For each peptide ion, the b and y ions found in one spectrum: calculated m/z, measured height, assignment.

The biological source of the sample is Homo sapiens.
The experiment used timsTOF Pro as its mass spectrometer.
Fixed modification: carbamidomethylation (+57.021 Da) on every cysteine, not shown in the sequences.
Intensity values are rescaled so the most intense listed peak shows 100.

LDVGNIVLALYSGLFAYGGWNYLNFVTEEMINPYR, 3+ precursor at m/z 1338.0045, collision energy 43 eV
385.208 | 94 "b4"
435.235 | 49 "y3"
549.278 | 57 "y4"
612.335 | 83 "b6"
662.362 | 51 "y5"
711.404 | 36 "b7"
793.403 | 49 "y6"
824.488 | 50 "b8"
894.935 | 46 "y14++"
895.525 | 38 "b9"
922.445 | 100 "y7"
1008.609 | 93 "b10"
1051.488 | 54 "y8"
1073.507 | 42 "y17++"
1102.017 | 28 "y18++"
1152.535 | 52 "y9"
1171.672 | 52 "b11"
1183.549 | 23 "y19++"
1219.068 | 55 "y20++"
1251.604 | 65 "y10"
1258.704 | 48 "b12"
1428.810 | 15 "b14"
1575.878 | 23 "b15"

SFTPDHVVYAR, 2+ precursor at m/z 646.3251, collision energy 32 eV
235.108 | 72 "b2"
336.155 | 49 "b3"
409.219 | 48 "y3"
508.288 | 100 "y4"
607.356 | 84 "y5"
685.294 | 50 "b6"
744.415 | 52 "y6"
784.362 | 20 "b7"
859.442 | 35 "y7"
956.495 | 89 "y8"
1057.542 | 50 "y9"
1117.531 | 38 "b10"
1204.611 | 28 "y10"

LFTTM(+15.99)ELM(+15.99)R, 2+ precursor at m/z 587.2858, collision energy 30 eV
261.160 | 96 "b2"
322.154 | 66 "y2"
435.238 | 54 "y3"
463.255 | 47 "b4"
564.281 | 40 "y4"
711.316 | 51 "y5"
812.364 | 100 "y6"
852.417 | 65 "b7"
913.412 | 76 "y7"
1060.480 | 24 "y8"

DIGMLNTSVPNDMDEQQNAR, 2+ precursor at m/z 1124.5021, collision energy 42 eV
488.258 | 54 "y4"
530.264 | 62 "b5"
644.307 | 44 "b6"
832.387 | 100 "b8"
1503.649 | 44 "y13"

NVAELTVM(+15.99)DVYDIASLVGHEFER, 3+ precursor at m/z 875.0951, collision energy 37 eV
414.198 | 70 "b4"
527.282 | 69 "b5"
580.273 | 48 "y4"
628.330 | 49 "b6"
717.331 | 50 "y5"
875.426 | 30 "y15++"
986.505 | 50 "y8"
1049.001 | 20 "y18++"
1205.583 | 100 "y21++"

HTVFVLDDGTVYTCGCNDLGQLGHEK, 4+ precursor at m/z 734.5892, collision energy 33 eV
349.205 | 65 "b6++"
413.214 | 46 "y3"
470.236 | 69 "y4"
485.251 | 42 "b4"
583.320 | 7 "y5"
584.319 | 38 "b5"
697.403 | 38 "b6"
744.322 | 82 "y13++"
768.400 | 82 "y7"
794.846 | 27 "y14++"
812.430 | 40 "b7"
876.377 | 75 "y15++"
881.484 | 44 "y8"
925.912 | 64 "y16++"
927.457 | 44 "b8"
984.479 | 55 "b9"
1004.946 | 80 "y18++"
1085.526 | 28 "b10"
1110.554 | 100 "y10"
1119.973 | 48 "y20++"
1184.595 | 31 "b11"

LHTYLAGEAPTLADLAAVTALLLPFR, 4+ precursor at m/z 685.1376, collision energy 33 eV
419.240 | 88 "y3"
532.324 | 50 "y4"
645.408 | 50 "y5"
699.382 | 24 "b6"
727.370 | 84 "b14++"
758.492 | 70 "y6"
829.529 | 100 "y7"
885.446 | 80 "b8"
956.484 | 20 "b9"

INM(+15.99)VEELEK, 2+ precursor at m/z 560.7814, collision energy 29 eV
276.155 | 34 "y2"
375.170 | 34 "b3"
389.239 | 42 "y3"
474.238 | 42 "b4"
518.282 | 32 "y4"
603.281 | 24 "b5"
647.325 | 100 "y5"
732.323 | 10 "b6"
746.393 | 43 "y6"
893.428 | 34 "y7"
974.450 | 23 "b8"
1007.471 | 25 "y8"

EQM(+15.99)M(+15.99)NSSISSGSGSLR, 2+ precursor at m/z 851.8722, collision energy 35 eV
288.203 | 95 "y2"
432.257 | 54 "y4"
519.289 | 51 "y5"
552.179 | 63 "b4"
663.342 | 100 "y7"
666.222 | 72 "b5"
750.374 | 48 "y8"
753.254 | 45 "b6"
840.286 | 51 "b7"
950.490 | 22 "y10"
953.370 | 57 "b8"
1037.522 | 76 "y11"
1151.565 | 62 "y12"

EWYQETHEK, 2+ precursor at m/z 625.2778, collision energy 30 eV
276.155 | 59 "y2"
316.129 | 50 "b2"
413.214 | 32 "y3"
479.193 | 31 "b3"
514.262 | 84 "y4"
607.251 | 52 "b4"
643.305 | 35 "y5"
736.294 | 34 "b5"
771.363 | 71 "y6"
837.341 | 40 "b6"
934.427 | 100 "y7"
974.400 | 14 "b7"
1103.443 | 11 "b8"
1120.506 | 14 "y8"

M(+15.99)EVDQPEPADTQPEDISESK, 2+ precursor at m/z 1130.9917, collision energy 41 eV
450.219 | 70 "y4"
619.239 | 74 "b5"
807.373 | 100 "y7"
845.335 | 28 "b7"
904.426 | 41 "y8"
1013.424 | 43 "b9"

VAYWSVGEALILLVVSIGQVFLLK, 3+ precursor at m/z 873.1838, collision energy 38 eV
334.176 | 56 "b3"
520.255 | 100 "b4"
520.349 | 48 "y4"
619.418 | 47 "y5"
706.356 | 38 "b6"
714.963 | 76 "y13++"
747.476 | 19 "y6"
804.498 | 62 "y7"
917.582 | 20 "y8"
963.457 | 56 "b9"
1004.614 | 60 "y9"
1103.682 | 37 "y10"
1189.625 | 16 "b11"
1202.751 | 43 "y11"
1315.835 | 39 "y12"

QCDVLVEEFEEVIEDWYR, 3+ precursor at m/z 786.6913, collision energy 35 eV
616.276 | 42 "b5"
639.289 | 100 "y4"
715.344 | 77 "b6"
768.331 | 66 "y5"
881.415 | 70 "y6"
980.484 | 50 "y7"

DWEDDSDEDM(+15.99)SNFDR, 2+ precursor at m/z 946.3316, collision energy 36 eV
302.114 | 42 "b2"
431.156 | 99 "b3"
546.183 | 94 "b4"
638.289 | 100 "y5"
785.325 | 40 "y6"
1107.339 | 83 "b9"
1144.421 | 51 "y9"